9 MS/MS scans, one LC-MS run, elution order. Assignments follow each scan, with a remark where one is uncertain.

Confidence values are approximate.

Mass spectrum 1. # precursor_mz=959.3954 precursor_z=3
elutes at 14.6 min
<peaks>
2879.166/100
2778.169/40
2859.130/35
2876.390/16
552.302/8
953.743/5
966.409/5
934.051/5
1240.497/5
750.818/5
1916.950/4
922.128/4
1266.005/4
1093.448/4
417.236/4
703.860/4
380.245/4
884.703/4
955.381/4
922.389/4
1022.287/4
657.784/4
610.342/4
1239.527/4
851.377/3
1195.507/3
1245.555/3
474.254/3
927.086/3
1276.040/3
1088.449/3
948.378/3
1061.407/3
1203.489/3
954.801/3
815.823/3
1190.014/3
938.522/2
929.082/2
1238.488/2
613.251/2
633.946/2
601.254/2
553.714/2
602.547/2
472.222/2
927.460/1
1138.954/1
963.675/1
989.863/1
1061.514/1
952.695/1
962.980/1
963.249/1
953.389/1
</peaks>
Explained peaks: 417.24 -> y8++ | 472.22 -> b5 | 474.25 -> y10++ | 552.30 -> y11++ | 601.25 -> b6 | 953.39 -> prec-H2O+++ | 1061.41 -> b10 | 1238.49 -> y23++
Proposed peptides:
1. NNTAAETEDDES[+79.9663]DGEDRGGGTSGSLRR: 80%
2. NNTAAET[+79.9663]EDDESDGEDRGGGTSGSLRR: 5%
From protein: Nipped-B-like protein (NIPBL, Q6KC79)
Residues: 2661-2687

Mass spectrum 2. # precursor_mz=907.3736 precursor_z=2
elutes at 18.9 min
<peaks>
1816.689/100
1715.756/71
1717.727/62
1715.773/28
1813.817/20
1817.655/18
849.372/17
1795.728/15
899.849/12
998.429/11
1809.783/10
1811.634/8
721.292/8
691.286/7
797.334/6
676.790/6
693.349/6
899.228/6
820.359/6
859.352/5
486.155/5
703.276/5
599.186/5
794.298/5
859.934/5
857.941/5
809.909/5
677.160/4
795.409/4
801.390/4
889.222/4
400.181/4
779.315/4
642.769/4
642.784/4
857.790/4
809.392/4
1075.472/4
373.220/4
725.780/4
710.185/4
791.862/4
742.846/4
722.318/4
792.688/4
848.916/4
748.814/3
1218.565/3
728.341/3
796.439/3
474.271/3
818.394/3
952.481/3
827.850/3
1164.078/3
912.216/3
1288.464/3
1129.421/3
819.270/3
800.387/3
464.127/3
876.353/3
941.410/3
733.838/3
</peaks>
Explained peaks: 373.22 -> y3 | 474.27 -> y4 | 676.79 -> y12-H3PO4++ | 725.78 -> y12++ | 795.41 -> y7 | 1129.42 -> y9
Proposed peptides:
1. SYISPHS[+79.9663]S[+79.9663]PSHTPTR: 30%
2. SYIS[+79.9663]PHSS[+79.9663]PSHTPTR: 25%
3. SYIS[+79.9663]PHS[+79.9663]SPSHTPTR: 25%
From protein: Autophagy-related protein 2 homolog B (ATG2B, Q96BY7)
Residues: 1576-1590

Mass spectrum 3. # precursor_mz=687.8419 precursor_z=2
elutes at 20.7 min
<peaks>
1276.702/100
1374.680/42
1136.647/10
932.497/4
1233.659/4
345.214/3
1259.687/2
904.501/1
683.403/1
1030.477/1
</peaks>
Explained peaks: 345.21 -> y3 | 683.40 -> y6 | 932.50 -> b9-H3PO4 | 1030.48 -> b9 | 1136.65 -> y10 | 1374.68 -> prec
Proposed peptides:
1. AS[+79.9663]PEARPQIPTK: 85%
Theoretical neutral mass: 1373.6704 Da

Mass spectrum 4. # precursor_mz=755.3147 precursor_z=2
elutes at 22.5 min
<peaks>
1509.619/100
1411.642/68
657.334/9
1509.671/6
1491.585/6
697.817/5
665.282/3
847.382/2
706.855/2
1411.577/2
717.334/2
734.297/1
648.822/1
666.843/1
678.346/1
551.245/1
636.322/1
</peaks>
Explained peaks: 665.28 -> b5 | 678.35 -> y6 | 734.30 -> b6-H3PO4 | 847.38 -> b7-H3PO4 | 1509.62 -> prec
Proposed peptides:
1. RVS[+79.9663]QNS[+79.9663]LGEMTK: 90%
Theoretical neutral mass: 1508.6096 Da
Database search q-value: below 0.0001
From protein: Kinase D-interacting substrate of 220 kDa (KIDINS220, Q9ULH0)
Residues: 880-891

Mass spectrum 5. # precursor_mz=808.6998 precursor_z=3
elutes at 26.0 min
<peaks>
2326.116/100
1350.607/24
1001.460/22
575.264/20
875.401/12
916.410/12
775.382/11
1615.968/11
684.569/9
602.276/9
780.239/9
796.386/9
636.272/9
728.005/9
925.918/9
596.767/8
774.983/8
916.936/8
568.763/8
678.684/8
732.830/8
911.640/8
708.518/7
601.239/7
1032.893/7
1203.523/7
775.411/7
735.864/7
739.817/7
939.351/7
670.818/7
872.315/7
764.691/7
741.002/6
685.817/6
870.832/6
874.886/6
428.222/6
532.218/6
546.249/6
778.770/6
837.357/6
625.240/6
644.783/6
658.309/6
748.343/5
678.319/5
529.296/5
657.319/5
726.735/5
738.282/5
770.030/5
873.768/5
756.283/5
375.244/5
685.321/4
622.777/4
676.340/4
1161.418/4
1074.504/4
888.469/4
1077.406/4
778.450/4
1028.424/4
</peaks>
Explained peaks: 568.76 -> y10++ | 575.26 -> y5 | 636.27 -> b12-NH3++ | 644.78 -> b12++ | 657.32 -> b5 | 658.31 -> y6-H3PO4 | 756.28 -> y6 | 916.41 -> b17-H2O++ | 1001.46 -> b9
Proposed peptides:
1. ELEREESGAAESPALVT[+79.9663]PDSEK: 30%
2. ELEREESGAAES[+79.9663]PALVTPDSEK: 25%

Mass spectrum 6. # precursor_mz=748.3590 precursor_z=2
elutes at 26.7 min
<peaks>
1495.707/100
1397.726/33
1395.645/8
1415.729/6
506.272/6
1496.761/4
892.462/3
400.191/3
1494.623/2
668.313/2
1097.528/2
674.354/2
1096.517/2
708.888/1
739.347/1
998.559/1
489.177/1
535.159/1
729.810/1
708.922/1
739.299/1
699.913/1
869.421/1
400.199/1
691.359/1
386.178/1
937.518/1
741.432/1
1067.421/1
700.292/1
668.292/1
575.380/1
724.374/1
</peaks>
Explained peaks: 400.19 -> b3 | 506.27 -> y4 | 674.35 -> y6-H3PO4 | 724.37 -> b6 | 739.35 -> prec-H2O++ | 892.46 -> b8-H3PO4 | 998.56 -> y9-H3PO4 | 1096.52 -> y9 | 1495.71 -> prec
Proposed peptides:
1. RQDPQVVS[+79.9663]PFSR: 90%
Theoretical neutral mass: 1494.6980 Da
From protein: Transcriptional repressor NF-X1 (NFX1, Q12986)
Residues: 319-330

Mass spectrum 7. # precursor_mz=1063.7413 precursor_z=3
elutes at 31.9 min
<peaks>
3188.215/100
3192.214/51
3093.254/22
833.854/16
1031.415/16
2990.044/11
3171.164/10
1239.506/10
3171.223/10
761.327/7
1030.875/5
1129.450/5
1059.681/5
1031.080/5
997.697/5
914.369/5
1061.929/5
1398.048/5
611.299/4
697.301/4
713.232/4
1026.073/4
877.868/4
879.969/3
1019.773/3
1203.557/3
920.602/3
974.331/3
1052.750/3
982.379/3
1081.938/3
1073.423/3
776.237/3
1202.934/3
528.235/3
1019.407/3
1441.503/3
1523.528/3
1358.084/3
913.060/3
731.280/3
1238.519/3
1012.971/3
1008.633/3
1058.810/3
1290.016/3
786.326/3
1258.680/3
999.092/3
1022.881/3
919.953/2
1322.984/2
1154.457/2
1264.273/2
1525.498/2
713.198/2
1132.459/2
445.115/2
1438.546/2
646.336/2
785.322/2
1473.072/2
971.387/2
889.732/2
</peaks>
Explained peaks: 528.24 -> b5-H3PO4 | 713.23 -> b6 | 785.32 -> y6 | 833.85 -> y15++ | 914.37 -> y7 | 974.33 -> b17++ | 982.38 -> y17-NH3++ | 1030.88 -> b18++ | 1031.08 -> prec-H3PO4+++ | 1031.42 -> prec-H3PO4+++ 13C | 1129.45 -> y10 | 1202.93 -> b22++ | 1473.07 -> b27-H3PO4++ | 1523.53 -> b13
Proposed peptides:
1. S[+79.9663]IDTESQGSSHFS[+79.9663]PPDDIGSAESNC[+57.0215]NYK: 25%
2. SIDTESQGS[+79.9663]SHFS[+79.9663]PPDDIGSAESNC[+57.0215]NYK: 20%
3. SIDTESQGSS[+79.9663]HFS[+79.9663]PPDDIGSAESNC[+57.0215]NYK: 20%
4. SIDT[+79.9663]ESQGSSHFS[+79.9663]PPDDIGSAESNC[+57.0215]NYK: 10%

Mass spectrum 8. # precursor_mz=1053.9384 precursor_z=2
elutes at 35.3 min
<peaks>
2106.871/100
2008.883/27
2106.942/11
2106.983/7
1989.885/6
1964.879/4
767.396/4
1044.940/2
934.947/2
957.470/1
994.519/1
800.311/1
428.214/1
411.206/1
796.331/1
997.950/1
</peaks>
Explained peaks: 428.21 -> b4-H3PO4 | 767.40 -> y7 | 994.52 -> y9 | 1044.94 -> prec-H2O++ | 2106.87 -> prec
Proposed peptides:
1. KETS[+79.9663]FGSS[+79.9663]ENITMTSLSK: 20%
2. KETS[+79.9663]FGS[+79.9663]SENITMTSLSK: 15%
3. KETSFGS[+79.9663]S[+79.9663]ENITMTSLSK: 10%
4. KET[+79.9663]SFGSS[+79.9663]ENITMTSLSK: 5%

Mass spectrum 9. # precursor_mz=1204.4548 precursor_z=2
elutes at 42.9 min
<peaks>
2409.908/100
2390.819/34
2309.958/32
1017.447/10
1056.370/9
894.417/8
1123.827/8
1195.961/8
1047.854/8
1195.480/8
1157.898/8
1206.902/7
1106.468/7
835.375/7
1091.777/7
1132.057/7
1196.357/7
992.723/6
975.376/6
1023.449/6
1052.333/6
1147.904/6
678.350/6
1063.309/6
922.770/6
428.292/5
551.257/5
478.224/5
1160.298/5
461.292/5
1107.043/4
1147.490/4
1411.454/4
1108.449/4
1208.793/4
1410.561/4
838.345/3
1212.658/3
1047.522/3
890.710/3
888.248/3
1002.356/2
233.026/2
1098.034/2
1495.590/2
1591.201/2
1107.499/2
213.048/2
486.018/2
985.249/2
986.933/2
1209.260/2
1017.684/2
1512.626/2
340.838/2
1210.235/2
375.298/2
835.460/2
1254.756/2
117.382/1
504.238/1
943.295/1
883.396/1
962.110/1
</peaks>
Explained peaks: 478.22 -> y4 | 678.35 -> y6 | 835.38 -> b8 | 894.42 -> y8 | 1023.45 -> y9 | 1047.85 -> y18++ | 1147.90 -> y20++ | 1195.96 -> prec-NH3++
Proposed peptides:
1. LSLFSDGDS[+79.9663]SES[+79.9663]EDTLSSSER: 35%
2. LSLFSDGDSS[+79.9663]ES[+79.9663]EDTLSSSER: 30%
3. LSLFSDGDS[+79.9663]S[+79.9663]ESEDTLSSSER: 15%
4. LSLFS[+79.9663]DGDSSES[+79.9663]EDTLSSSER: 5%
From protein: Serine/threonine-protein kinase VRK3 (VRK3, Q8IV63)
Residues: 74-94

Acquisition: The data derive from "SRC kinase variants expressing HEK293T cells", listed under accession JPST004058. Sampled organism(s): Homo sapiens. Sample conditions: strain: HEK293T; material: cell lysate; extract: TiO2 phosphopeptide enrichment; genotype: GFP only (control). Enzymatic digestion was performed using trypsin.